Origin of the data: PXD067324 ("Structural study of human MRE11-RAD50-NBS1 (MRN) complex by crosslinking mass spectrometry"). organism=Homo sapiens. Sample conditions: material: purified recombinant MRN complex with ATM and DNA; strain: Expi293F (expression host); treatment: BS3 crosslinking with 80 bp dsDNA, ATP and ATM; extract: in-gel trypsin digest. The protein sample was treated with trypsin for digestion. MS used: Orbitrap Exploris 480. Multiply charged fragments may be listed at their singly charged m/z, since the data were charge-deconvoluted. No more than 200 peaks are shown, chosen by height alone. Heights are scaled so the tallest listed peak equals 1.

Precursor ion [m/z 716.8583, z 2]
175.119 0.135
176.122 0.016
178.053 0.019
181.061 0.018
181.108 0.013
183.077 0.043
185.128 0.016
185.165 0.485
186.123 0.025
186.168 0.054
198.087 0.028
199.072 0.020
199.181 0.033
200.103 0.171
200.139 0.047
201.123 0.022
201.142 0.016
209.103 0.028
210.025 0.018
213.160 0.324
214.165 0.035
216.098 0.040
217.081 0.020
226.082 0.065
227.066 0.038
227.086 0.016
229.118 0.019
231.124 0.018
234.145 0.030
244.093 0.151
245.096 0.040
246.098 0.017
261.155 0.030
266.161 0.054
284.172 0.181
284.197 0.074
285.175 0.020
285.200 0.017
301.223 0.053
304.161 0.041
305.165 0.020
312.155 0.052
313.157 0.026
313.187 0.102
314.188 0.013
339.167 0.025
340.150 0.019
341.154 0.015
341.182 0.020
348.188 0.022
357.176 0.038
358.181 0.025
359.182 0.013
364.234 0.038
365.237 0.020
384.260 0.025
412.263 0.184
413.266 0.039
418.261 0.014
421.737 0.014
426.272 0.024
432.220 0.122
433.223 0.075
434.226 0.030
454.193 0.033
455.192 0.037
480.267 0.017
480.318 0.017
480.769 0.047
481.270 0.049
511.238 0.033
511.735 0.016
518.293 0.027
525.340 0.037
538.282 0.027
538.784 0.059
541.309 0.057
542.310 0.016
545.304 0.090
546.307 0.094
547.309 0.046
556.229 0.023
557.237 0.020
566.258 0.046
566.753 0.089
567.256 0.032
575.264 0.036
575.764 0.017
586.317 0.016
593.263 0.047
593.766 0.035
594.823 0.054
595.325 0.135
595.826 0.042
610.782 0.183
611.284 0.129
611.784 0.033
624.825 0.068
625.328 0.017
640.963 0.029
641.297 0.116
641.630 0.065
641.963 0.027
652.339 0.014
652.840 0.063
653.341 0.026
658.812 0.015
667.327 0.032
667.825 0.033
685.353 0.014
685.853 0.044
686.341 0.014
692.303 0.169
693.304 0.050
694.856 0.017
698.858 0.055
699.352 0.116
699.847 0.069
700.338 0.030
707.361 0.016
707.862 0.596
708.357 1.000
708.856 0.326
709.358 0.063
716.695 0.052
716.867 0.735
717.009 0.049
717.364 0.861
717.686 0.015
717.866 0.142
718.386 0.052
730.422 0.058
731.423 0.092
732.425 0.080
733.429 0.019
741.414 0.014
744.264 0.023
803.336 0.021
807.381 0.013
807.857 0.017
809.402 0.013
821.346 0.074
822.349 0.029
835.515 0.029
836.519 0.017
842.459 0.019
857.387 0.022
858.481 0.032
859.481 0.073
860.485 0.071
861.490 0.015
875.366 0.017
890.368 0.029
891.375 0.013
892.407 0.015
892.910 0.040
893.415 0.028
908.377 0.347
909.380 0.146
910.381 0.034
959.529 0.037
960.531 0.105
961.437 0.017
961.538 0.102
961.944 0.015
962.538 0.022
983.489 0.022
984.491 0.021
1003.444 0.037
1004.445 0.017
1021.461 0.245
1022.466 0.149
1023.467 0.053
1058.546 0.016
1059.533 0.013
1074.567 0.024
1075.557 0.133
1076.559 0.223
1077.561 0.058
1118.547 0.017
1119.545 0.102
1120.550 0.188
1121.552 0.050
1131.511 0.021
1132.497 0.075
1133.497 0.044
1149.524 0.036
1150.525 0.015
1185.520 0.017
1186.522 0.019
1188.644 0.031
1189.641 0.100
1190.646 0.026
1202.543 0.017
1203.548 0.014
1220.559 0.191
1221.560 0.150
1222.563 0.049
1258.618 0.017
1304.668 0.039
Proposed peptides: {"VIAQLSEC[+47.9847]EKHK": 0.90}
Mods: trioxidation on C8
Formula: C59H101N17O22S
Explained intensity: 27%
Source protein: DNA repair protein RAD50 (RAD50, Q92878)
Protein positions: 983-994
Residues whose order the peaks leave open: E9-K10, H11-K12
Peak annotations: y2 (284.172), y4 (541.309), y5 (692.303), y6 (821.346), y7 (908.377), y8^2+ (511.238), y9^2+ (575.264), y10 (1220.559), y10^2+ (610.782), y11^2+ (667.327), b2 (213.160), b3 (284.197), b5 (525.340), b7 (741.414), b8 (892.407), y2-H2O (266.161), y6-H2O (803.336), y7-H2O (890.368), y9-H2O (1131.511), y9-H2O^2+ (566.258), y10-H2O (1202.543), y11-NH3^2+ (658.812), b9-H2O (1003.444), a2 (185.165), int. IA (185.128), int. SE-H2O (199.072), int. AQ (200.103), int. LS (201.123), int. SE (217.081), int. IAQ (313.187), int. IAQL (426.272), a2 M+1 (186.168), b2 M+1 (214.165), y2 M+1 (285.175), b3 M+1 (285.200), int. IAQ M+1 (314.188), y4 M+1 (542.310), y9^2+ M+1 (575.764), y10^2+ M+1 (611.284), y10^2+ M+2 (611.784), y11^2+ M+1 (667.825), y5 M+1 (693.304), y6 M+1 (822.349), y7-H2O M+1 (891.375), y7 M+1 (909.380), y7 M+2 (910.381), b9-H2O M+1 (1004.445), y10-H2O M+1 (1203.548), y10 M+1 (1221.560), y10 M+2 (1222.563)